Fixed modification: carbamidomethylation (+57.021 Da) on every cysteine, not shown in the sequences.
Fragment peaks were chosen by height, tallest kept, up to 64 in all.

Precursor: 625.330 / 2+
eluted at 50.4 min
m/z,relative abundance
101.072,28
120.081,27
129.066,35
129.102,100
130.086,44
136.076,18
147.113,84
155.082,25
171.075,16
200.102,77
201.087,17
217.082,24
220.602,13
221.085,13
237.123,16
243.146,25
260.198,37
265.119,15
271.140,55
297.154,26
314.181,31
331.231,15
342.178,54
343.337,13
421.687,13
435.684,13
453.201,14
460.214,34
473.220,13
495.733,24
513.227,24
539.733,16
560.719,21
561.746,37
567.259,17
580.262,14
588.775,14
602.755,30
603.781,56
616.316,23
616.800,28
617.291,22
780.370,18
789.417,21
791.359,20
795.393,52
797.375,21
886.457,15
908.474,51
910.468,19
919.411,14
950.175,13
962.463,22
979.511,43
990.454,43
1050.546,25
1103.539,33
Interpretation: GAAAAIAENQALK with a sodium ion in place of a proton (+21.982 Da); the site is not settled
Assignment confidence: 0.90
Taxon: Bacillus atrophaeus
Measured neutral mass: 1248.645 Da
Assignments: 129.102 is y1-H2O | 147.113 is y1 | 200.102 is b3 | 271.140 is b4 | 342.178 is b5 | 795.393 is y7 | 908.474 is y8 | 130.086 is y1-NH3 | 979.511 is y9 | 990.454 is b11 | 260.198 is y2 | 129.066 is b2 | 1103.539 is b12 | 314.181 is a5 | 101.072 is a2 | 243.146 is a4 | 1050.546 is y10 | 616.316 is precursor-H2O++ | 962.463 is a11 | 791.359 is b9 | 331.231 is y3 | 919.411 is b10

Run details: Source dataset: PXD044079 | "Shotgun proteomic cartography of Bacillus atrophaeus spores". Sample source (organism): Bacillus atrophaeus ATCC 9372. Digestion protease: trypsin. Mass spectrometer used: Q Exactive HF.